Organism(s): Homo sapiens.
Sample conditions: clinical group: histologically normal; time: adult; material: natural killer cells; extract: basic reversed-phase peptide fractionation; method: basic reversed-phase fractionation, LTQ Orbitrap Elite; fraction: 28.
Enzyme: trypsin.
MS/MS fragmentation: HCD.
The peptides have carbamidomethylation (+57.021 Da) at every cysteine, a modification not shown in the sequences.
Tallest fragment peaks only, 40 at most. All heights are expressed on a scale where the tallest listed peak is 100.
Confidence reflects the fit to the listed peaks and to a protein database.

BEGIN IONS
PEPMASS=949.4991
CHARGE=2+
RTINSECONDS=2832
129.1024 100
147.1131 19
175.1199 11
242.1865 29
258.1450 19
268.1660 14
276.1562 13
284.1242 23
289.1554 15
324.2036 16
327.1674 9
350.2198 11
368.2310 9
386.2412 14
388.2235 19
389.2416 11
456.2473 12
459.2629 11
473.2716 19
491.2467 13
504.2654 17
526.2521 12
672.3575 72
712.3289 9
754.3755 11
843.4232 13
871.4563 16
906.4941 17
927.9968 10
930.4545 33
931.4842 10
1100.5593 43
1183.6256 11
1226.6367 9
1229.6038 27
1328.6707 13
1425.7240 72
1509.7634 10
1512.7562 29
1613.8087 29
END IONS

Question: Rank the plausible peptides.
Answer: [Carbamyl]-LKTSPVEGLSGNPADLEK
How sure: 99%

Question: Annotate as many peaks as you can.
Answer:
mz,ion
147.1131,y1
276.1562,y2
389.2416,y3
504.2654,y4
672.3575,y6
843.4232,y8
930.4545,y9
1100.5593,y11
1229.6038,y12
1328.6707,y13
1425.7240,y14
1512.7562,y15
1613.8087,y16
871.4563,y17^2
386.2412,b3
473.2716,b4
1226.6367,b12
1509.7634,b15
258.1450,y2-H2O
268.1660,b2-NH3
368.2310,b3-H2O
456.2473,b4-NH3
129.1024,a1
284.1242,int. PAD
526.2521,int. PADLE

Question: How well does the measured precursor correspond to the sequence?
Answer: The deviation from the calculated m/z of 949.4969 is +2.3 ppm.

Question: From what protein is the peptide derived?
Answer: Plasma membrane calcium-transporting ATPase 4 (ATP2B4, P23634), residues 58 to 75.